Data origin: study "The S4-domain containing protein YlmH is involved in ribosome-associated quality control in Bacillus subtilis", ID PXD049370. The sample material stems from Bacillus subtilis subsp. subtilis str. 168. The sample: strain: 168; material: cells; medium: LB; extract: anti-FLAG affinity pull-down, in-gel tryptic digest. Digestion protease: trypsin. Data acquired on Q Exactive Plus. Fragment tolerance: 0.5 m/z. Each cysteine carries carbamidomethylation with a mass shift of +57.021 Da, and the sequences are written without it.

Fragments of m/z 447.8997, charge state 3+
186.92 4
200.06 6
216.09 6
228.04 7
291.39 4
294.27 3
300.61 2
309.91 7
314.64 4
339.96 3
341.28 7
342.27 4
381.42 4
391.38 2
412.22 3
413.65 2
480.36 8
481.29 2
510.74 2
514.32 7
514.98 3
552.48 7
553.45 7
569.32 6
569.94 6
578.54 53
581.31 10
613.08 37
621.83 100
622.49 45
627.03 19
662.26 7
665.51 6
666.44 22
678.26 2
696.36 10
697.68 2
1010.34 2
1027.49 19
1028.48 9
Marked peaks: 294.27 y_2 +FK; 480.36 y_3 +W; 581.31 y_4 +T; 291.39 y_4 2+; 696.36 y_5 +D; 1027.49 y_8 +PSF; 514.32 y_8 2+; 578.54 y_9 2+ +K; 621.83 y_10 2+ +S; 186.92 b_2 +VS; 412.22 b_4 +KP; 381.42 b_7 2+ +SFD; 569.32 y_9-H2O 2+; 613.08 y_10-H2O 2+; 314.64 b_6-H2O 2+; 1028.48 y_8 13C
Proposed peptide: VSKPSFDTWFK - confident, 99%
Modifications: none | Calculated mass: 1340.6765 Da | Precursor error: +0.6 ppm | Share of listed intensity explained: 61% | Bonds covered: 8 of 10 | Measured neutral mass: 1340.677 Da | Residues the ladder does not order: S5-F6, F10-K11